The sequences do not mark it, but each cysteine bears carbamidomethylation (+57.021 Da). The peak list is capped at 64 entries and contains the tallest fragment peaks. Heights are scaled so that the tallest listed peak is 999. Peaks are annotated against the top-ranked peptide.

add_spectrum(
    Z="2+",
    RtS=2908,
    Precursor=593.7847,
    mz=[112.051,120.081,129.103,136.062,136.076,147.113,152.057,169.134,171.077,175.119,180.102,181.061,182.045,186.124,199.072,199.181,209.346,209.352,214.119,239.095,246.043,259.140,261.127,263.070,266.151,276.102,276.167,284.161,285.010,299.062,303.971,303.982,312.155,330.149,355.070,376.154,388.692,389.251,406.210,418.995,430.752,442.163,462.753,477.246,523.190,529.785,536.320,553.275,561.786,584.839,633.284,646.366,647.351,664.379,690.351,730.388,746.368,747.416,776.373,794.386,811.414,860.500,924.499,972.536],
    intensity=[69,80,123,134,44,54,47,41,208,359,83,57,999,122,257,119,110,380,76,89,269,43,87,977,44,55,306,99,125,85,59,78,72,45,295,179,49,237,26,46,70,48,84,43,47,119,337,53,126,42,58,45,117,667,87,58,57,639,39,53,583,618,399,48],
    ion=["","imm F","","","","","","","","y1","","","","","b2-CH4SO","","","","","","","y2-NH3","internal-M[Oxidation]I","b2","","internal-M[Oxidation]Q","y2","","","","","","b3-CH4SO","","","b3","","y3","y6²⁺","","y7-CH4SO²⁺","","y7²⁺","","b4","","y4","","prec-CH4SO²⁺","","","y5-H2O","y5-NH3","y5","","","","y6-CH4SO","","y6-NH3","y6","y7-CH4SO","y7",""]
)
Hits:
* DM[Oxidation]IM[Oxidation]QFITR: firm
Modifications: oxidation on M2 and oxidation on M4; Molecular formula: C50H83N13O16S2; Precursor mass error: +2.2 ppm; Explained intensity: 58%; Bond coverage: 7 of 8; Residues whose order the peaks leave open: D1-M2

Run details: Source species: Mus musculus. Sample conditions: material: brain hemisphere dissociated cells; genotype: wild type (R6/2 littermate); treatment: UV cross-linked (254 nm); extract: oligo(dT) pull-down of RNA-bound peptides; method: Q Exactive HF, C18 nanoLC, DDA. Proteins were digested with trypsin. The fragments were produced by HCD.